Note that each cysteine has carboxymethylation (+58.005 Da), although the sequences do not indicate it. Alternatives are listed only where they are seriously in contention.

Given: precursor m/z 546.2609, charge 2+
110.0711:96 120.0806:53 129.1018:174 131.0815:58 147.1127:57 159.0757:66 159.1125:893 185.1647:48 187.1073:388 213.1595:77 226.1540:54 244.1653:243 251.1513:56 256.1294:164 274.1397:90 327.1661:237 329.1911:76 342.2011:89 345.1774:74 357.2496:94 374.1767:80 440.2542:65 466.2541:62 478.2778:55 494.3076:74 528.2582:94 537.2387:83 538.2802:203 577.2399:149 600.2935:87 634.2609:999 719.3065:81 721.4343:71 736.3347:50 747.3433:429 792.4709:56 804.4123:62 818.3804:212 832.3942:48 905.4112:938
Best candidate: SVSALGSCGPR
Assignment confidence: 0.99
Calculated monoisotopic mass: 1090.5077 Da
Precursor mass error: -0.4 ppm
Bond coverage: 6 of 10
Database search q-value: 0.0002
Order not shown by the fragments: S1-V2, S7-C8, G9-R11
Fragment assignments: 329.1911 [y3], 577.2399 [y5], 634.2609 [y6], 747.3433 [y7], 374.1767 [y7++], 818.3804 [y8], 905.4112 [y9], 187.1073 [b2], 274.1397 [b3], 345.1774 [b4], 256.1294 [b3-H2O], 327.1661 [b4-H2O], 440.2542 [b5-H2O], 159.1125 [a2], 131.0815 [int(SA-CO)], 159.0757 [int(SA)]

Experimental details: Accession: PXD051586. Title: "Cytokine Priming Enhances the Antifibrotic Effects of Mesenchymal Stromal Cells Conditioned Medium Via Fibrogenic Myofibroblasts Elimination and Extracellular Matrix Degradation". Organism of origin: Homo sapiens. Sample details: strain: adipose-derived mesenchymal stromal cells; material: conditioned medium; treatment: none (resting); extract: proteins retained on 3 kDa filter. Protease for the digest: trypsin. Which instrument? Orbitrap Fusion.